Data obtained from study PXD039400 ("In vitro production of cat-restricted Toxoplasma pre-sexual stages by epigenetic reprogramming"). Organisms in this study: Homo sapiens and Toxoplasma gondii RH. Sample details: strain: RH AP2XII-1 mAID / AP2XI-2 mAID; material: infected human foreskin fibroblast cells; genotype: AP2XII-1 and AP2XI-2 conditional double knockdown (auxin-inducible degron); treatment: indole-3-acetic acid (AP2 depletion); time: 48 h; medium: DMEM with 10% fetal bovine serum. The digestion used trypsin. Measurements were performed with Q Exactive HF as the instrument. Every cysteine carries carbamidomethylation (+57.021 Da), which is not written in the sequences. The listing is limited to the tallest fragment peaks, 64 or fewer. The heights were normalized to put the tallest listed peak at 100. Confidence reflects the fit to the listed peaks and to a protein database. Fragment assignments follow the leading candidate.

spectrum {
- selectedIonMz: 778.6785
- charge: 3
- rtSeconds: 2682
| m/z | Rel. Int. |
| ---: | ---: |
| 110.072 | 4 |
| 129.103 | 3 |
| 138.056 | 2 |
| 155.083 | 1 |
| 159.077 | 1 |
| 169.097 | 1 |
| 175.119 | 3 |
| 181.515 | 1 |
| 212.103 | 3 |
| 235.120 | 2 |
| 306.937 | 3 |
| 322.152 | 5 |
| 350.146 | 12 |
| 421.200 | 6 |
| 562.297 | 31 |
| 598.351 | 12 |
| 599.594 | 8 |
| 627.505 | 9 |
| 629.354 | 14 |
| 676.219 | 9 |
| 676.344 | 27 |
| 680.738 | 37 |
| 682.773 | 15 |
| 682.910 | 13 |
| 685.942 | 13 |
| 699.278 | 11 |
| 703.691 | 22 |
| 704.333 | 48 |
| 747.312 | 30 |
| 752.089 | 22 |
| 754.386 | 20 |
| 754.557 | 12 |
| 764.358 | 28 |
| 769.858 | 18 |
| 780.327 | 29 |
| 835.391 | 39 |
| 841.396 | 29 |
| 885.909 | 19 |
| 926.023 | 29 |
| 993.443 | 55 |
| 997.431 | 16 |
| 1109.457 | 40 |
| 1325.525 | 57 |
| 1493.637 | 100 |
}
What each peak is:
- 110.072: imm. H
- 159.077: int AS
- 169.097: int PA
- 175.119: y1
- 235.120: int HP
- 322.152: a3
- 350.146: b3
- 421.200: b8^2
- 562.297: y6
- 676.344: a7
- 704.333: b7
- 747.312: y15^2
- 764.358: y8
- 835.391: y9
- 841.396: b8
- 1109.457: y11
- 1325.525: y13
- 1493.637: y15
Putative IDs:
* (-17.03)-QTHPSVAHPASENCASDSAAASR - fairly high
Mods: cyclisation to pyroglutamate on the N-terminus; Theoretical neutral mass: 2333.0091 Da; Matched intensity: 54%; Bond coverage: 9 of 22; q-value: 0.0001; Source protein: nicotinamidase (BN1205_088760, B9QPH4); Protein's organism: Toxoplasma gondii; Measured neutral mass: 2333.014 Da; Order taken from the database: Q1-H3, P4-A7, P9-A10, S11-E12, N13-C14, S16-D17, S18-S22